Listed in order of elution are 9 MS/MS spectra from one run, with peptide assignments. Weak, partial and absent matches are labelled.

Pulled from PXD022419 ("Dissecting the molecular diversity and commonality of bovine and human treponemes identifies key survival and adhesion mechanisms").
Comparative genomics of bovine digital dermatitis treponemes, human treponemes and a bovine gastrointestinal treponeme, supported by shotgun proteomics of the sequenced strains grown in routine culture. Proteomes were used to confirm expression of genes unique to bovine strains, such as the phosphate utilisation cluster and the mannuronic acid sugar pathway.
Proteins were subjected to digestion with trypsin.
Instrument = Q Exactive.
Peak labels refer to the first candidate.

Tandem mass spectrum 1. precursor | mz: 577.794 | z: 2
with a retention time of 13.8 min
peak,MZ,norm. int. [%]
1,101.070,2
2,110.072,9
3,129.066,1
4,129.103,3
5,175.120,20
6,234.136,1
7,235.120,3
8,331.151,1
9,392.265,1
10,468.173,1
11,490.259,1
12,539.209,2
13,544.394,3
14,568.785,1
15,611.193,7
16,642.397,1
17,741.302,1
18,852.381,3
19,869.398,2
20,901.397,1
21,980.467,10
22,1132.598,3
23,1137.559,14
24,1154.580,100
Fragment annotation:
101.07,a2
129.07,b2
175.12,y1
544.39,y4
568.79,precursor-H2O^2
611.19,b6
642.40,y5-NH3
980.47,b9
1154.58,precursor
Sequence: GASEEDLKKR and a sodium ion in place of a proton (+21.982 Da), position not fixed by the fragments
Probability: 40%

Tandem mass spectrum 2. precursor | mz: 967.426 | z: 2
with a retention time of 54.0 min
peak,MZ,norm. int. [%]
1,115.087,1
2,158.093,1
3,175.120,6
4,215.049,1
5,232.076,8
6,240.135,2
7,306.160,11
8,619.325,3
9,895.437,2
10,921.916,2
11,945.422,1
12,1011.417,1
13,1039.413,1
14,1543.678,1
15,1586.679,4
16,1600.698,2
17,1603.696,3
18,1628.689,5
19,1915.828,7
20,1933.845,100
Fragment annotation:
158.09,y1-NH3
175.12,y1
232.08,b2
306.16,y2
619.33,y5
895.44,y7
1011.42,a11
1039.41,b11
1586.68,y15-NH3
1600.70,a16
1603.70,y15
1628.69,b16
1933.85,precursor
Sequence: AC(cam)VPSGASTGEFEALEMR plus a sodium ion in place of a proton (+21.982 Da), site not determined
Probability: 40%

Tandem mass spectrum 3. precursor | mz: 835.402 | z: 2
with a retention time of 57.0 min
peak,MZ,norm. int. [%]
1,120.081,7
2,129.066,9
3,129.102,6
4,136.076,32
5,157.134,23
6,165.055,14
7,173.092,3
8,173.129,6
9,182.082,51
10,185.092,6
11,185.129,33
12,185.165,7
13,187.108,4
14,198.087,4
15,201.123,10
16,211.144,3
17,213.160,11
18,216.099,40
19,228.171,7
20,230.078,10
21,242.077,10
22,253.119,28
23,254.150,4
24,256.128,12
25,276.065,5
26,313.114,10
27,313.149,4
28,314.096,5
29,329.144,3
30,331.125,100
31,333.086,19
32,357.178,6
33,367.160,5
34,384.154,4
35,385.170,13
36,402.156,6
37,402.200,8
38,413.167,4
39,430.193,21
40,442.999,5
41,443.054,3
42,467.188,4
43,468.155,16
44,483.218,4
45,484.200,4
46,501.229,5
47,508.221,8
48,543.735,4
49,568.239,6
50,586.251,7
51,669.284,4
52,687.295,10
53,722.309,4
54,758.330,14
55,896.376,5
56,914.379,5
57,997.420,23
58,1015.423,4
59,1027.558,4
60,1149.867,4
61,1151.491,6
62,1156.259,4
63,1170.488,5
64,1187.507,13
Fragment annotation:
129.07,int. AG
136.08,imm Y
157.13,int. LA-CO
173.09,int. TA
173.13,int. TV-CO
182.08,y1
185.13,int. LA
185.17,int. VL-CO
198.09,b2-H2O
201.12,int. TV
213.16,int. VL
216.10,b2
230.08,int. ND
253.12,y2
313.11,b3-H2O
314.10,b3-NH3
329.14,int. NDV
331.13,b3
402.20,a4
413.17,b4-NH3
430.19,b4
483.22,b5-H2O
484.20,b5-NH3
501.23,b5
914.38,b10-H2O
1015.42,b11-H2O
1187.51,b13-H2O
Sequence: TNDVAGDGTTTATVLAY
Probability: 90%

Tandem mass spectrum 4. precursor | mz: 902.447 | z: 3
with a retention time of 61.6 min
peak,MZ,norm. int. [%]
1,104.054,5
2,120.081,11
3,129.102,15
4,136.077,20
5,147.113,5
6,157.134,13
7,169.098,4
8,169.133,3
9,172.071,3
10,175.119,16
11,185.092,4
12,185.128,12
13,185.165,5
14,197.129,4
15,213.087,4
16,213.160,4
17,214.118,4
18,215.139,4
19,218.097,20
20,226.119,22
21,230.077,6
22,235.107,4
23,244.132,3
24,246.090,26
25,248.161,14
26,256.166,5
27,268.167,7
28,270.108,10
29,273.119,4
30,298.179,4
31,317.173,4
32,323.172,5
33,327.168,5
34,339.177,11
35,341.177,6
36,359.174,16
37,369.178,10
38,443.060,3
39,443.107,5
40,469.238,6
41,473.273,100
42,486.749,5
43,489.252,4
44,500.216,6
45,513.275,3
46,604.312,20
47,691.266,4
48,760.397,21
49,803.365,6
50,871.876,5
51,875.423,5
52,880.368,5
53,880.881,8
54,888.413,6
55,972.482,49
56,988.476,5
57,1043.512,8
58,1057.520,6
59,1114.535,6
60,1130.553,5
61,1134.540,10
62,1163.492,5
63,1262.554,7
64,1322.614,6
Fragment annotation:
104.05,imm M
129.10,y1-H2O
147.11,y1
169.10,int. AP
185.09,int. PD-CO
185.17,int. VL-CO
197.13,int. IT-H2O
213.09,int. PD
213.16,int. VL
214.12,int. GGV
215.14,int. IT
218.10,a2
226.12,int. PQ
230.08,int. DGG
246.09,b2
248.16,y2
270.11,int. PDG
327.17,int. PQT
359.17,b3
369.18,int. PDGV
473.27,y4
486.75,y9^2
500.22,b5-NH3
604.31,y5
760.40,y7
875.42,y8
972.48,y9
1043.51,y10
1130.55,y11
1163.49,b12
1262.55,b13
Sequence: NMITGAAQM(ox)DGGVLVVSAPDGVMPQTK via the M+2 peak
Probability: 99%

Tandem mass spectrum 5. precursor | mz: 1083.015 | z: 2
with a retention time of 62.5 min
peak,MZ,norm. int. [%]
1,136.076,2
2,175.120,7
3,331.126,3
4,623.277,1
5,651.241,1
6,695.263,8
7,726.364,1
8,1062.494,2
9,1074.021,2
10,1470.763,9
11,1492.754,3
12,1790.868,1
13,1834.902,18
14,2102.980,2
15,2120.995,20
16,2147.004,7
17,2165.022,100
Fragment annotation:
136.08,imm Y
175.12,y1
331.13,b3
695.26,b7
726.36,y6
1470.76,y14
1834.90,y18
2165.02,precursor
Sequence: TNDVAGDGTTTATVLAYSMVR and a sodium ion in place of a proton (+21.982 Da), position not fixed by the fragments
Probability: 40%

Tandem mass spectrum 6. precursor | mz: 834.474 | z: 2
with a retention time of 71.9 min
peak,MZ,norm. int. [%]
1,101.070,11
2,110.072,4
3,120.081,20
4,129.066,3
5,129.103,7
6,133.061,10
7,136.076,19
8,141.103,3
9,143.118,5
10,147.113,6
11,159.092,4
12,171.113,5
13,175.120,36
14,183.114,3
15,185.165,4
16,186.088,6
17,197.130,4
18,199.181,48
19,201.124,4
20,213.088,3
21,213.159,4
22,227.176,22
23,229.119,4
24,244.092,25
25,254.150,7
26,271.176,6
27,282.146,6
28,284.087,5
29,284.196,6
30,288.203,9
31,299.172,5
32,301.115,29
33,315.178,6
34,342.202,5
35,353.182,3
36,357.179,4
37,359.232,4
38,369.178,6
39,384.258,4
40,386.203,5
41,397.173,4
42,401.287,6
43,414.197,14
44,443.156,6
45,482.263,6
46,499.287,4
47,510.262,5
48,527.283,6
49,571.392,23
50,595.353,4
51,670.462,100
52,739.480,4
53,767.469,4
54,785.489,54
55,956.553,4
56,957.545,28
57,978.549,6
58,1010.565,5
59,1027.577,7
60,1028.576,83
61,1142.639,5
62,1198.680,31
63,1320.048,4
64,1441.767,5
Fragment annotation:
101.07,imm Q
129.07,int. AG
143.12,int. GI-CO
171.11,int. GI
175.12,y1
186.09,int. QG
199.18,a2
201.12,int. LD-CO
227.18,b2
229.12,int. LD
244.09,int. DQ
271.18,y2-NH3
284.20,int. GLL
288.20,y2
299.17,int. QGI
301.12,int. DQG
342.20,b3
357.18,int. LDQ
384.26,y3-NH3
401.29,y3
414.20,int. LDQG
499.29,a5
527.28,b5
571.39,y5
670.46,y6
785.49,y7
957.55,y9
1010.57,y10-H2O
1028.58,y10
1198.68,y12
1441.77,y14
Sequence: LLDQGIAGDN(deam)VGLLLR
Probability: 99%

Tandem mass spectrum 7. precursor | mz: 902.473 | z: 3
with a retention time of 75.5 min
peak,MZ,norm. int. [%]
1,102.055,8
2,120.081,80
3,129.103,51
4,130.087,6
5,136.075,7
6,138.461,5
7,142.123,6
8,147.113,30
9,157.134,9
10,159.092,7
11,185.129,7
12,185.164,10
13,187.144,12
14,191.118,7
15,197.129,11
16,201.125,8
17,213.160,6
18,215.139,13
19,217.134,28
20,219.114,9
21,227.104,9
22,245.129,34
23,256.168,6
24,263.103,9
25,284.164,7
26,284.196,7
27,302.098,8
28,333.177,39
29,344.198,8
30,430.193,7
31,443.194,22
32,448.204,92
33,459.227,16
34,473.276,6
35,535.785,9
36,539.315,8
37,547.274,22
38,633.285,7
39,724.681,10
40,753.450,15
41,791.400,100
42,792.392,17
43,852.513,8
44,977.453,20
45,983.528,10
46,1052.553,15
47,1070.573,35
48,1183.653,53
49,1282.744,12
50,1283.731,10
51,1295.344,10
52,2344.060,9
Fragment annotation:
102.06,imm E
120.08,imm F
129.10,y1-H2O
130.09,y1-NH3
147.11,y1
157.13,int. LA-CO
185.13,int. LA
185.16,int. LV-CO
187.14,a2
191.12,int. AF-CO
197.13,b2-H2O
201.13,int. LS
213.16,int. LV
215.14,b2
217.13,int. PF-CO
219.11,int. AF
227.10,int. EP
245.13,int. PF
263.10,int. FD
284.16,b3-H2O
284.20,int. VLA
302.10,int. DGE
333.18,y3
344.20,int. PFV
430.19,y4-H2O
448.20,y4
459.23,int. PFVN(deam)
535.79,b10^2
547.27,y5
791.40,y7
977.45,y9
983.53,b9
1052.55,b10-H2O
1070.57,b10
1183.65,b11
1282.74,b12
Sequence: ITSEPVKDLSLVLAFDGEPFVN(deam)GEK
Probability: 90%

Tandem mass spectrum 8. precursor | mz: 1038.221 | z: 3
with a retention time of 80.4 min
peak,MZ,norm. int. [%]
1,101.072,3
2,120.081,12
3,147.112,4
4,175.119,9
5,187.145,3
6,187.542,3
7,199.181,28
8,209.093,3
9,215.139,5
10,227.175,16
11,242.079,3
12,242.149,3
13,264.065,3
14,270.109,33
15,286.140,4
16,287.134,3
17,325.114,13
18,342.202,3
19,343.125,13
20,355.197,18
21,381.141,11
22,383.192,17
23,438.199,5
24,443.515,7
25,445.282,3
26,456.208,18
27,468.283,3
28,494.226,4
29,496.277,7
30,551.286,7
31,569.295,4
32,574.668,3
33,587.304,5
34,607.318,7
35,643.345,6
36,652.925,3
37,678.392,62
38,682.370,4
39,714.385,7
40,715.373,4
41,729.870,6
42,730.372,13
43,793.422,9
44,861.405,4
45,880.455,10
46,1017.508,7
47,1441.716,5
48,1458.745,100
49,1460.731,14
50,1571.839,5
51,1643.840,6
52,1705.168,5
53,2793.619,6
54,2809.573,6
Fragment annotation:
101.07,imm Q
120.08,imm F
175.12,y1
187.15,int. TI-CO
199.18,a2
215.14,int. TI
227.18,b2
242.15,int. IQ
270.11,int. PGD
286.14,int. IDG
342.20,b3
383.19,int. PGDI
445.28,int. ILFA
496.28,int. PGDIL
569.30,b6-H2O
587.30,b6
643.35,int. PGDILF
678.39,y6
729.87,y14^2
793.42,y7
880.46,y8
1017.51,y9
1441.72,y14-NH3
1458.75,y14
Sequence: IIDGSTIQPGDILFALPSSGLHSN(deam)GFSLVR
Probability: 90%

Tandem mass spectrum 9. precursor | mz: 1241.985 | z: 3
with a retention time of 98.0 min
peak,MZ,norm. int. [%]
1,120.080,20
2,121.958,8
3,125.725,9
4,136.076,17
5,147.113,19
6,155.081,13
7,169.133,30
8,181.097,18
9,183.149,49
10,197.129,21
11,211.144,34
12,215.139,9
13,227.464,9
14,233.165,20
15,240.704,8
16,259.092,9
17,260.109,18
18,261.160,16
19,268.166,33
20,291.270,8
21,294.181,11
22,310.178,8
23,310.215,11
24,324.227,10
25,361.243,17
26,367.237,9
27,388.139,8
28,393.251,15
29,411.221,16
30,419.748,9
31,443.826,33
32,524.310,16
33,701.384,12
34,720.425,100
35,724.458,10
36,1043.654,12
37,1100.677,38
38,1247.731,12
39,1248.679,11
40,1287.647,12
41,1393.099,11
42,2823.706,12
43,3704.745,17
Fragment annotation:
120.08,imm F
136.08,imm Y
147.11,y1
233.17,a2
261.16,b2
268.17,int. GPI
310.18,y2
310.22,int. LPV
324.23,int. PIL
411.22,y3
524.31,y4
701.38,b6
720.43,y6
1043.65,y9
1100.68,y10
1247.73,y11
Sequence: FIEPTIIEN(deam)IDFDSPIMQEEIFGPILPVITYK via the M+1 peak
Probability: 40%
Alternative assignments: FIEPTIIENIDFDSPIMQEEIFGPILPVITYK via the M+2 peak - 40%; FIEPTIIENIDFDSPIMQ(deam)EEIFGPILPVITYK via the M+1 peak - 10%
The extra dalton could be deamidation or an isotope peak.